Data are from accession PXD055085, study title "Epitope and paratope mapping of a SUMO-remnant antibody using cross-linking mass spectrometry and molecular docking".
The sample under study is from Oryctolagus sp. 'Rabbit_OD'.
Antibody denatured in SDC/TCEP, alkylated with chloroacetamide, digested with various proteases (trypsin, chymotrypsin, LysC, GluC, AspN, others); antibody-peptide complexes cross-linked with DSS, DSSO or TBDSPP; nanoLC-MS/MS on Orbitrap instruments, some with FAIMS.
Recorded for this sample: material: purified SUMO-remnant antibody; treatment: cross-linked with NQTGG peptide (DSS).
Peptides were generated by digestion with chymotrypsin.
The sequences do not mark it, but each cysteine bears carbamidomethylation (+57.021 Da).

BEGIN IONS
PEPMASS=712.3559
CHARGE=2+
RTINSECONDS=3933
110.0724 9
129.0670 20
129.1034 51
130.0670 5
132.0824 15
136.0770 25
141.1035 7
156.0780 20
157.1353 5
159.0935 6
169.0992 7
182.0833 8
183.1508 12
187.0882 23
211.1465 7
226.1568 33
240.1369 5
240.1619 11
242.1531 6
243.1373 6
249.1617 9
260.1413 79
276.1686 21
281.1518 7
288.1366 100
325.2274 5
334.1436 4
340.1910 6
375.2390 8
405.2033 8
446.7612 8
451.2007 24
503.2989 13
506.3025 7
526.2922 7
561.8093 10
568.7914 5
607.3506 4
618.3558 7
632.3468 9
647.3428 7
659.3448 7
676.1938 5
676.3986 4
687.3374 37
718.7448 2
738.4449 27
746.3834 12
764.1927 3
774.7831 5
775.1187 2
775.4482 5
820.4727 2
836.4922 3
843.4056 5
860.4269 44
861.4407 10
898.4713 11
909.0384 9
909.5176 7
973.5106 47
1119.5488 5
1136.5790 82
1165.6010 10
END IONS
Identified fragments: 136.0770: Y immonium, 159.0935: W immonium, 260.1413: a2, 276.1686: y2, 288.1366: b2, 375.2390: y3, 451.2007: b3, 503.2989: y4, 568.7914: y9 2+, 632.3468: y5, 746.3834: y6, 843.4056: y7-NH3, 860.4269: y7, 973.5106: y8, 1119.5488: y9-NH3, 1136.5790: y9
Match: TWYINNEQVRT 0.99
Mods: none; Monoisotopic mass: 1422.6892 Da; Bonds covered: 8 of 10; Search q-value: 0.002; Cleavage: one end was not made by the enzyme